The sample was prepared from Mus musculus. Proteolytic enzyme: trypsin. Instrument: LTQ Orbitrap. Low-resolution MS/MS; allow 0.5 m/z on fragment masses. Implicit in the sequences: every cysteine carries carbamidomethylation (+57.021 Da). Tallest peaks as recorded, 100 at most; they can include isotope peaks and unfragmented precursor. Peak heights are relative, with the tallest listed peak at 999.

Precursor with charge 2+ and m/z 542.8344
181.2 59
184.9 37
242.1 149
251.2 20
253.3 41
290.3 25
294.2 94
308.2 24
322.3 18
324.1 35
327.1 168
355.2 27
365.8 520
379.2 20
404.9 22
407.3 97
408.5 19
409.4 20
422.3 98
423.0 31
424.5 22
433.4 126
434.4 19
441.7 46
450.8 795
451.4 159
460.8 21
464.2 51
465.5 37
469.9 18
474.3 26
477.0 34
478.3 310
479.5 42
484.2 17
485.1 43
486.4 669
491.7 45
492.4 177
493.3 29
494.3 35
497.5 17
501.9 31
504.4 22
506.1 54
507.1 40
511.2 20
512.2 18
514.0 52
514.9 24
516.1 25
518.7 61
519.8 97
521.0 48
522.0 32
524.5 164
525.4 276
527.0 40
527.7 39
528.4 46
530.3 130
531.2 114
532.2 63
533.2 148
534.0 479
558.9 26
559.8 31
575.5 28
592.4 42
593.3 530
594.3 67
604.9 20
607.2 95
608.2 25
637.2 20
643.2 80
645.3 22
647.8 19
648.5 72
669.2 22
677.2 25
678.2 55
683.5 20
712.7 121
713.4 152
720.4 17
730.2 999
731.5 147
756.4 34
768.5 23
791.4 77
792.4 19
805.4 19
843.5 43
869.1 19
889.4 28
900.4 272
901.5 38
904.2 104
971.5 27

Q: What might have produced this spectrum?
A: {"LAGLHDAILR[+6.0201]": "secure"}

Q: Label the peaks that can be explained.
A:
* 181.2 = y1
* 184.9 = b2
* 242.1 = b3
* 294.2 = y2
* 327.1 = a4
* 355.2 = b4
* 365.8 = y6++
* 407.3 = y3
* 408.5 = y3 isotope
* 422.3 = y7++
* 450.8 = y8++
* 474.3 = b5-H2O
* 478.3 = y4
* 479.5 = y4 isotope
* 486.4 = y9++
* 492.4 = b5
* 493.3 = b5 isotope
* 534.0 = precursor-H2O++
* 593.3 = y5
* 594.3 = y5 isotope
* 607.2 = b6
* 608.2 = b6 isotope
* 678.2 = b7
* 713.4 = y6-NH3
* 730.2 = y6
* 791.4 = b8
* 792.4 = b8 isotope
* 843.5 = y7
* 900.4 = y8
* 901.5 = y8 isotope
* 904.2 = b9
* 971.5 = y9